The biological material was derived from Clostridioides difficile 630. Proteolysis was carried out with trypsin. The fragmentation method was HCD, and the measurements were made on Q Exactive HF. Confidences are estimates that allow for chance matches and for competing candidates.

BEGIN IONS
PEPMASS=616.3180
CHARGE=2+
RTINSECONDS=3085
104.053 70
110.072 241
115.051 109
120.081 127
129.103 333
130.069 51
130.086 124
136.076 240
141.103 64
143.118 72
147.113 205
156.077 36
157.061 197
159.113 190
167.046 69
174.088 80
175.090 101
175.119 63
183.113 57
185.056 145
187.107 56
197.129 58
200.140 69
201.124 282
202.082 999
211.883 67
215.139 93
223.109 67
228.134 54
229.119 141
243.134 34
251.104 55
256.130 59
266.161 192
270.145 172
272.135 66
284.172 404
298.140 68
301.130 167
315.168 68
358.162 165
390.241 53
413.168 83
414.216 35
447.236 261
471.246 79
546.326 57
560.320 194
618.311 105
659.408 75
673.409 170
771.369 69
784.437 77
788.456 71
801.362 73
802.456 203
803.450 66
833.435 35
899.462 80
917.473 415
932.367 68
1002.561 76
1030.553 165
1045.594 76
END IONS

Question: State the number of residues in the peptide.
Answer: 10 residues long.

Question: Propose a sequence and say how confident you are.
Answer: SNLDEILYHK
How sure: near certain, 99%

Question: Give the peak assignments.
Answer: 147.113 = y1, 284.172 = y2, 447.236 = y3, 560.320 = y4, 673.409 = y5, 802.456 = y6, 917.473 = y7, 1030.553 = y8, 202.082 = b2, 315.168 = b3, 129.103 = y1-H2O, 130.086 = y1-NH3, 266.161 = y2-H2O, 784.437 = y6-H2O, 899.462 = y7-H2O, 185.056 = b2-NH3, 298.140 = b3-NH3, 413.168 = b4-NH3, 174.088 = a2, 200.140 = int. NL-CO, 201.124 = int. LD-CO, 215.139 = int. EI-CO, 228.134 = int. NL, 229.119 = int. LD, 243.134 = int. EI, 301.130 = int. YH, 358.162 = int. LDE, 390.241 = int. ILY, 414.216 = int. LYH, 471.246 = int. LDEI, 110.072 = H immonium, 136.076 = Y immonium
Another precursor seems to contribute: SVSAVELGVTAAK [z=2] - 187.107 = b2, 546.326 = y6, 659.408 = y7, 788.456 = y8, 1045.594 = y11